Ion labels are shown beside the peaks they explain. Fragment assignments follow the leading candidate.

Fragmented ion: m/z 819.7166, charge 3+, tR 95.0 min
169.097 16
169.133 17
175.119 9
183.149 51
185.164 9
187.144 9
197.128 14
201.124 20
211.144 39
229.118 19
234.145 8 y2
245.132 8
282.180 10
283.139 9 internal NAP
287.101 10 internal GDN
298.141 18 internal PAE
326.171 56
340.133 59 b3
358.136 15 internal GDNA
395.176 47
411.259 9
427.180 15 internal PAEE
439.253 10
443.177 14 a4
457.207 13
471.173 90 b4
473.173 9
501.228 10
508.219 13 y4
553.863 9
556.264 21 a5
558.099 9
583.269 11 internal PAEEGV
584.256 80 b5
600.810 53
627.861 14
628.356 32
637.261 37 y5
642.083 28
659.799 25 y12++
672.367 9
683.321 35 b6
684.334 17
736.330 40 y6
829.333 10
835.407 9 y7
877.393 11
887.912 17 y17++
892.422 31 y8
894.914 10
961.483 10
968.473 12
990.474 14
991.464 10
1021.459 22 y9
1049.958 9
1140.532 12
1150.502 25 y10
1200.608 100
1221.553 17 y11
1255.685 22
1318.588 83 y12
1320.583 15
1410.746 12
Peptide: C[Pyro-carbamidomethyl]PVMLVVGDNAPAEEGVVEC[Carbamidomethyl]NSK
Posterior probability: 70%
Observed mass: 2456.128 Da

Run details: The material is from Mus musculus. Sample conditions: material: brain tryptic digest; dose: 100 ng peptide injected. Proteins were cut into peptides with trypsin. Fragmentation by HCD; spectra measured on Q Exactive.